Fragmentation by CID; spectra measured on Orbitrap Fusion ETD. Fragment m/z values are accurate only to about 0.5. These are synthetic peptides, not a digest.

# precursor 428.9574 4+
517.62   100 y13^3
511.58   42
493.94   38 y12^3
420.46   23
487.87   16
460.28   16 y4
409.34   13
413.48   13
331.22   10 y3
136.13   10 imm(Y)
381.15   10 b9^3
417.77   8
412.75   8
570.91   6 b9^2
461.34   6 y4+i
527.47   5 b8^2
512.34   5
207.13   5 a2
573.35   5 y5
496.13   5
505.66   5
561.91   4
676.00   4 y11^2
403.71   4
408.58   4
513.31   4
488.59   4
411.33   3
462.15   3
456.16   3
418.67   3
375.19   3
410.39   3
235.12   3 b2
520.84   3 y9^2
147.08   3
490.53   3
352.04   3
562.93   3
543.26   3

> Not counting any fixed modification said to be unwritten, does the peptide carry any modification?
Yes, modified as follows: oxidation on M5.

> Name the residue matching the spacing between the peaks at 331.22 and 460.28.
For a gap of 129.06, the match is glutamate (E), with residue mass 129.04.

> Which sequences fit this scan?
YAKYM[Oxidation]ENHSIEGVR - 99%

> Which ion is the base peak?
Peak m/z 517.62 -> y13^3: the last 13 residues (AKYMENHSIEGVR), charge 3+.